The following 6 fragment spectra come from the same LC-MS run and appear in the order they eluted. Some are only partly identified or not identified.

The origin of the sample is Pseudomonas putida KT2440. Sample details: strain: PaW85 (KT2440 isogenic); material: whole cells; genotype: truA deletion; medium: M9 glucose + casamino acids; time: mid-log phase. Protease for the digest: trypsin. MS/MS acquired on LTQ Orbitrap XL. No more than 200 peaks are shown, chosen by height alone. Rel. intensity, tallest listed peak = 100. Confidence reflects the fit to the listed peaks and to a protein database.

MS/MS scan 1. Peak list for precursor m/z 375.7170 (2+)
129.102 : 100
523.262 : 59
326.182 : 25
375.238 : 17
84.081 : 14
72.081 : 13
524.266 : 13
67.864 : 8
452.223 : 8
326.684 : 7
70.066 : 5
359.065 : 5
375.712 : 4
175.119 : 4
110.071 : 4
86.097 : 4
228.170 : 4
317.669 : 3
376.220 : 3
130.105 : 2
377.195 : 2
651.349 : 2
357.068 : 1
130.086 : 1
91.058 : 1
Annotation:
175.119 y1 +R
452.223 y4 +GYG
523.262 y5 +A
326.182 y6^2 +K
228.170 b2 +VK
377.195 y3-H2O
317.669 y6-NH3^2
72.081 imm. V
84.081 imm. K-NH3
326.684 y6^2 M+1
524.266 y5 M+1
Potential peptides:
* VKAGYGR (confidence 0.99)
Calculated mass: 749.4184 Da | Protein: Large ribosomal subunit protein bL9 (rplI, Q88DF1) | Location: 21-27 | Stretches of unproven order: G4-G6

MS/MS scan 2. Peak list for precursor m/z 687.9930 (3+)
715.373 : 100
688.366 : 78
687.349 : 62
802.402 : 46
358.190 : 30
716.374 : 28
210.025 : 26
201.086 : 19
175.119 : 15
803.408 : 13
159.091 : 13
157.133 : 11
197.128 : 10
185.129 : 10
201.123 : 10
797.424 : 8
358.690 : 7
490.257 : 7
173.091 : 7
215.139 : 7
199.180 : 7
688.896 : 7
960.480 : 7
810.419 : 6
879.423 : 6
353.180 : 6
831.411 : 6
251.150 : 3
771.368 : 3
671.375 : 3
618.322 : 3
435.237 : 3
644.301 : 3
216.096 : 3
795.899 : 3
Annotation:
175.119 y1 +R
490.257 y4 +DIS
618.322 y5 +Q
715.373 y6 +P
358.190 y6^2
802.402 y7 +S
771.368 b6
353.180 b3-H2O
215.139 a2
201.123 int(LS)
159.091 imm. W
358.690 y6^2 M+1
716.374 y6 M+1
803.408 y7 M+1
Potential peptides:
* ELQDWVSSSDLSPQDISR (confidence 0.90)
Calculated mass: 2060.9651 Da | Protein: Poly(3-hydroxyalkanoate) polymerase 1 (phaA, Q88D25) | Location: 103-120 | Stretches of unproven order: E1-V6, S7-L11, D15-S17

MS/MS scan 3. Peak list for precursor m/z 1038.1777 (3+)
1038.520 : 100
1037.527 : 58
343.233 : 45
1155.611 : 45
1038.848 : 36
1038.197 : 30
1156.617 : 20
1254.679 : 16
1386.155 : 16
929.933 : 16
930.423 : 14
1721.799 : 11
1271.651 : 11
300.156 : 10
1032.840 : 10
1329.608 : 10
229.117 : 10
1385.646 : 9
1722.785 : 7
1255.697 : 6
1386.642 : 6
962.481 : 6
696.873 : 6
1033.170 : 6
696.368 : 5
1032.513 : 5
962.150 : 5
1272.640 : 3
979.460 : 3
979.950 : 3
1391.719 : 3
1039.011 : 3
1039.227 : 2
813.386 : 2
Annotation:
343.233 y3 +PVK
1155.611 y11
1254.679 y12 +V
696.368 y13^2 +H
229.117 b2 +VE
300.156 b3 +A
1721.799 b15
929.933 b16^2 +H
979.460 b17^2 +V
1385.646 b25^2
696.873 y13^2 M+1
1156.617 y11 M+1
1386.155 b25^2 M+1
Potential peptides:
* VEAFNNAQDHFVSYVHVGAAAEHYLPVK (confidence 0.60)

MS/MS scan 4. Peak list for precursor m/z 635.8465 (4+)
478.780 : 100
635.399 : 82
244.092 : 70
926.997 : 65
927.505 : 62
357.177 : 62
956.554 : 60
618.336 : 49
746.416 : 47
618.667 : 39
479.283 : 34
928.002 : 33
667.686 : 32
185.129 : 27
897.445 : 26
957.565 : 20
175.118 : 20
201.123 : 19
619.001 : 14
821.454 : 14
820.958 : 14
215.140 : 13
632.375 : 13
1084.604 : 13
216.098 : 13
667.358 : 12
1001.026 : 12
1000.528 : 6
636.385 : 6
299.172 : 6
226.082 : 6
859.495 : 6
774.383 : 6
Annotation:
175.118 y1 +R
632.375 y5
746.416 y6 +N
859.495 y7 +L
956.554 y8 +P
478.780 y8^2
1084.604 y10 +GA
820.958 y14^2
926.997 y16^2 +PD
618.336 y16^3
1000.528 y17^2 +F
667.358 y17^3
185.129 b2 +AL
299.172 b3 +N
216.098 int(NT)
226.082 int(NE-H2O)
244.092 int(NE)
357.177 int(LNE)
479.283 y8^2 M+1
618.667 y16^3 M+1
619.001 y16^3 M+2
821.454 y14^2 M+1
927.505 y16^2 M+1
928.002 y16^2 M+2
957.565 y8 M+1
1001.026 y17^2 M+1
Potential peptides:
* ALNELFPDWKELGAPLNTEVKR (confidence 0.90)
Calculated mass: 2539.3435 Da | Protein: Electron transfer flavoprotein-ubiquinone oxidoreductase (PP_4203, Q88F95) | Location: 68-89 | Stretches of unproven order: A1-L2, E4-L5, P7-D8, W9-L12, G13-A14, T18-K21

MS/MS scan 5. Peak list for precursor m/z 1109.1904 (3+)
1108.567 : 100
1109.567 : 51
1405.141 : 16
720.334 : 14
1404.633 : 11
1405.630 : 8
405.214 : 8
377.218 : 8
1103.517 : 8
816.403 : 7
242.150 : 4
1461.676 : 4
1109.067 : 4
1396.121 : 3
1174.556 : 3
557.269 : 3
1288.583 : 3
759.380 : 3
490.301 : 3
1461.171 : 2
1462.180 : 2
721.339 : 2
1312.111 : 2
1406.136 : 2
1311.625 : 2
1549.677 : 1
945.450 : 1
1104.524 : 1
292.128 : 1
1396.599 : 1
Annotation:
759.380 y7
816.403 y8 +G
945.450 y9 +E
1103.517 y11 +GT
1174.556 y12 +A
1288.583 y13 +N
1549.677 y15 +NF
1311.625 y25^2
1404.633 y27^2 +GE
1461.171 y28^2 +I
242.150 b3 +LGA
405.214 b4 +Y
1396.121 y27-NH3^2
377.218 a4
292.128 int(GAY)
1104.524 y11 M+1
1405.141 y27^2 M+1
1461.676 y28^2 M+1
1462.180 y28^2 M+2
Potential peptides:
* LGAYIGEGTTIMHEGFVNFNAGTEGPGMIEGR (confidence 0.90)
Calculated mass: 3324.5543 Da | Protein: 2,3,4,5-tetrahydropyridine-2,6-dicarboxylate N-succinyltransferase (dapD, Q88MP1) | Location: 192-223 | Stretches of unproven order: L1-A3, G6-E7, G8-V17, N18-F19, G22-T23, P26-R32

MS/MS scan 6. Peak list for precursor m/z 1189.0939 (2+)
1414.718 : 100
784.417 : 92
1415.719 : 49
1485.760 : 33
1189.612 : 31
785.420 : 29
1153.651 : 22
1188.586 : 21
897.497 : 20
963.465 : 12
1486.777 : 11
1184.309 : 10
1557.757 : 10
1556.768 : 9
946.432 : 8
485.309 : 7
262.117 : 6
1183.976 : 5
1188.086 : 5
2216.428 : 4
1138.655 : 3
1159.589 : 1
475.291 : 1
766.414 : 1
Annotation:
475.291 y4
784.417 y7 +PPD
897.497 y8 +L
1159.589 y10 +FD
1414.718 y13 +PAS
1485.760 y14 +A
1556.768 y15 +A
262.117 b2 +FN
963.465 b9
766.414 y7-H2O
946.432 b9-NH3
785.420 y7 M+1
1415.719 y13 M+1
Potential peptides:
* FNLSMDLAAPASFDLPPDQLSK (confidence 0.90)
Calculated mass: 2376.1671 Da | Protein: DUF945 domain-containing protein (PP_1230, Q88NH9) | Location: 379-400 | Stretches of unproven order: F1-N2, L3-L7, P10-S12, F13-D14, P16-D18, Q19-K22